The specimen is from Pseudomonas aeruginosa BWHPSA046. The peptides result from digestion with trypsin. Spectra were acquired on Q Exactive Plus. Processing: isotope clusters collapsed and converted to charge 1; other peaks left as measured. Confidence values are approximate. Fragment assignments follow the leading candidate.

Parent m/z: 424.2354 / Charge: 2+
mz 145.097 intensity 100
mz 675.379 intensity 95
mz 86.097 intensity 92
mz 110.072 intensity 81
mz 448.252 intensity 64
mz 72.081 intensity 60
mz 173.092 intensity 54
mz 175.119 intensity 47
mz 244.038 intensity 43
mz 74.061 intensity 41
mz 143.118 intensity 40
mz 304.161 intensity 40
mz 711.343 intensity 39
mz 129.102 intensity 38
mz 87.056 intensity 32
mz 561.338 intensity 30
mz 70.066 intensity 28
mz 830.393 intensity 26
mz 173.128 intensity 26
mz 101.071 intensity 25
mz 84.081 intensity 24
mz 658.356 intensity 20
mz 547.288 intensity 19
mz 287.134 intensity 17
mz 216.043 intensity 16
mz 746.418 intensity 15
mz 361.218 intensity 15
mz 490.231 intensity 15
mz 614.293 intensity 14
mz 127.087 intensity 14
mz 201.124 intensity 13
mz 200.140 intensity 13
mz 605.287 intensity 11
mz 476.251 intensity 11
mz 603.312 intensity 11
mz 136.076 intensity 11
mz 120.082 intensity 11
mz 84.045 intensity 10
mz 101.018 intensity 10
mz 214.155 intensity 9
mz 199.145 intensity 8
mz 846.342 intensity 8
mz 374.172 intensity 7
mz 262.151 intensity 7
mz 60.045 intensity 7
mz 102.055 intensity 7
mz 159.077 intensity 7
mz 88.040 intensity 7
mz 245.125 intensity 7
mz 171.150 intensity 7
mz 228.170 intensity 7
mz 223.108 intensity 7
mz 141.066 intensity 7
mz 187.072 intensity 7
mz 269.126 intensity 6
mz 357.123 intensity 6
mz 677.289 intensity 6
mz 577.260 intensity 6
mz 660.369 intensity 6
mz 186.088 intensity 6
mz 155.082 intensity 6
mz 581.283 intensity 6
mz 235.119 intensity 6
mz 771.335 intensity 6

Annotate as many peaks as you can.
y1 175.119, y2 262.151, y3 361.218, y4 448.252, y5 561.338, y6 675.379, y7 746.418, b2 173.092, b3 287.134, y2-NH3 245.125, y6-NH3 658.356, b2-H2O 155.082, b3-H2O 269.126, a1 74.061, a2 145.097, int LS-CO 173.128, int AN 186.088, int LS 201.124, S immonium 60.045, V immonium 72.081, L/I immonium 86.097, N immonium 87.056

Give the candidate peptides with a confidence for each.
- TANLSVSR, 99%